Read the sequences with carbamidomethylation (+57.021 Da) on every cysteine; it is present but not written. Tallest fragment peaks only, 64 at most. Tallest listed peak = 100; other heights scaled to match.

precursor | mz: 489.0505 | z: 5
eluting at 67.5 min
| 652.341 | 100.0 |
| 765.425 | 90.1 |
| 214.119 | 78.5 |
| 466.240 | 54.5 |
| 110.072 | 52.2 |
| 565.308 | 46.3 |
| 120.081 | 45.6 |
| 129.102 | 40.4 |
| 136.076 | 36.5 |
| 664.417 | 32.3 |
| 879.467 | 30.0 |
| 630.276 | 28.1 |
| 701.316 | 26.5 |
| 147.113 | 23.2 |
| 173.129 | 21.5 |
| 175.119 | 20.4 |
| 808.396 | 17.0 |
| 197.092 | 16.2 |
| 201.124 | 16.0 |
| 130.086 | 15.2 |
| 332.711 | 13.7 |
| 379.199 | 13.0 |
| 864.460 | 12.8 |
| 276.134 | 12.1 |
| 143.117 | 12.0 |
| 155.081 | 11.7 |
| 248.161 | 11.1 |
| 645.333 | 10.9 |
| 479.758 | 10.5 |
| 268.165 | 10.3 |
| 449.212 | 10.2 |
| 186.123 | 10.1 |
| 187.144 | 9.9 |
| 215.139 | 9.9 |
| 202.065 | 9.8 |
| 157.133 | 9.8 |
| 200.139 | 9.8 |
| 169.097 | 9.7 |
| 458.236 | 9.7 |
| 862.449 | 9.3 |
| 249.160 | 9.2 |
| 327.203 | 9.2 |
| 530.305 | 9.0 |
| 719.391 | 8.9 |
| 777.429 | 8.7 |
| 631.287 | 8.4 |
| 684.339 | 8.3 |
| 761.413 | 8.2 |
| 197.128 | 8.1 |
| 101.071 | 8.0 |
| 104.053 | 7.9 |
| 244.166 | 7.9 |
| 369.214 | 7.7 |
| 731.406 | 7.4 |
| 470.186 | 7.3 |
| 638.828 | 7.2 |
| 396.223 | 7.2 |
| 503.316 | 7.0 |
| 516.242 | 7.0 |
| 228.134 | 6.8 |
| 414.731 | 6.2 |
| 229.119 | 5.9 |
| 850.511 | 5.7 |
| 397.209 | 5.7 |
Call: QAISTHYNLHSLYGHSEAIATK
Estimated probability: 90%
Mods: none
Chemical formula: C108H165N31O34
Precursor mass error: +1.1 ppm
Explained intensity: 19%
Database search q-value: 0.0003
Measured neutral mass: 2440.216 Da
Order not shown by the fragments: Q1-H10, L12-H15, S16-E17, A18-A20
Assigned peaks:
| m/z | ion |
|---|---|
| 110.072 | H immonium |
| 129.102 | y(1)-H2O+ |
| 136.076 | Y immonium |
| 147.113 | y(1)+ |
| 130.086 | y(1)-NH3+ |
| 248.161 | y(2)+ |
| 449.212 | b(8)-H2O++ |
| 719.391 | y(7)+ |
| 101.071 | a(1)+ |
| 638.828 | y(12)++ |
| 503.316 | y(5)+ |
| 397.209 | y(11)+++ |

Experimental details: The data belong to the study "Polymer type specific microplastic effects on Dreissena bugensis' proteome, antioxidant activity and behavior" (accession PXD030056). The sample was obtained from Dreissena rostriformis bugensis. Sample conditions: material: digestive gland. Digested with trypsin. Instrument = Q Exactive HF-X.